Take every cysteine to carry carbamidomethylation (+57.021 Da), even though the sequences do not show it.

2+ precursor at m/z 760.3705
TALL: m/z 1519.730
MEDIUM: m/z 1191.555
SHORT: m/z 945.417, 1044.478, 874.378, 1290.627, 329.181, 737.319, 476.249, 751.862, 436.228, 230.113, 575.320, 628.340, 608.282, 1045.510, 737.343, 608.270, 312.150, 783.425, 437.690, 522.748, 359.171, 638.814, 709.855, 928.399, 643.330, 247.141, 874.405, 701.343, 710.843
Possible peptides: {"TQVFVAHEGDNFR": "confident, 99%"}
Formula: C67H98N20O21 | Calculated mass: 1518.7215 Da | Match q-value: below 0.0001 | Protein match: Deoxyguanosinetriphosphate triphosphohydrolase-like protein (CCNA_02087, B8GX62) | Organism: Caulobacter vibrioides | Measured neutral mass: 1518.726 Da | Order taken from the database: G9-D10, N11-R13
Annotated peaks: b2 at 230.11 | int(VF) at 247.14 | b3-17 at 312.15 | b3 at 329.18 | y3 at 436.23 | y7^2+ at 437.69 | b4 at 476.25 | y9^2+ at 522.75 | b5 at 575.32 | y5 at 608.28 | b6-18 at 628.34 | y12-17^2+ at 701.34 | y12^2+ at 709.86 | y6 at 737.32 | precursor-17^2+ at 751.86 | b7 at 783.43 | y7 at 874.38 | y8-17 at 928.40 | y8 at 945.42 | y9 at 1044.48 | y10 at 1191.56 | y11 at 1290.63 | precursor at 1519.73

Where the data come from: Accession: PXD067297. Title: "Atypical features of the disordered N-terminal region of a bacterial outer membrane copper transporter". Organism of origin: Caulobacter vibrioides NA1000. Protein digestion was performed with trypsin. Acquisition instrument: timsTOF Pro.